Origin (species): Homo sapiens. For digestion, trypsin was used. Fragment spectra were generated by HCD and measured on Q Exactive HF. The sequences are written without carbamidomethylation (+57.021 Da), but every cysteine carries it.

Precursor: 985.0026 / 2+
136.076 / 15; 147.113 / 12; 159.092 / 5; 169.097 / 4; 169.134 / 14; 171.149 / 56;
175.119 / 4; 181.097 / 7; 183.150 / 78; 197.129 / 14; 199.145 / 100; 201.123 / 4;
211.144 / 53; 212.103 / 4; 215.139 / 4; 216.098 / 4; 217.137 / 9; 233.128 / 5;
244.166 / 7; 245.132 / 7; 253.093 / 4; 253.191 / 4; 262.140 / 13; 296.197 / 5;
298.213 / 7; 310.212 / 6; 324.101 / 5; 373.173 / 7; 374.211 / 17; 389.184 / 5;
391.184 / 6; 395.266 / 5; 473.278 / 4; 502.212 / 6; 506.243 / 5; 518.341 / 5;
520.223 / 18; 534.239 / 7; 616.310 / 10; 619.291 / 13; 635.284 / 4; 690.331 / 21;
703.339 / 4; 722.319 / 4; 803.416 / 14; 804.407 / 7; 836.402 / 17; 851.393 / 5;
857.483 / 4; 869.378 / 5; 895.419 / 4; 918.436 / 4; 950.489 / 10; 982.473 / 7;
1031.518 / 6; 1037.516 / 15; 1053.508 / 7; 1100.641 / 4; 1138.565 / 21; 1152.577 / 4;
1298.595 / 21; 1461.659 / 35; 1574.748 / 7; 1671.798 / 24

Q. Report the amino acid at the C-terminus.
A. Lysine (K)

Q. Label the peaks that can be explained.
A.
147.113,y_1 +K
262.140,y_2 +D
391.184,y_3 +E
520.223,y_4 +E
619.291,y_5 +V
690.331,y_6 +A
803.416,y_7 +L
950.489,y_8 +F
1037.516,y_9 +S
1138.565,y_10 +T
1298.595,y_11 +C
1461.659,y_12 +Y
1574.748,y_13 +I
1671.798,y_14 +P
836.402,y_14^2+
199.145,b_2 +VV
298.213,b_3 +V
395.266,b_4 +P
373.173,y_3-18
502.212,y_4-18
171.149,a_2
169.134,int. VP-28
183.150,int. PI-28
197.129,int. VP
211.144,int. PI
296.197,int. VVP
310.212,int. VPI
324.101,int. YC
374.211,int. PIY
473.278,int. VPIY
534.239,int. PIYC
635.284,int. PIYCT
722.319,int. PIYCTS
136.076,immonium Y

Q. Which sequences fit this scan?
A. {"VVVPIYCTSFLAVEEDK": 0.99}

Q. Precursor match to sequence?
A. m/z (calc) = 985.0030; error = -0.4 ppm.

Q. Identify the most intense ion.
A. It is b_2 at m/z 199.145: the first 2 residues (VV), charge 1+.

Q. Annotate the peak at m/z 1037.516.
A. The peak at m/z 1037.516 is the ion y_9, which here means the last 9 residues (SFLAVEEDK), charge 1+.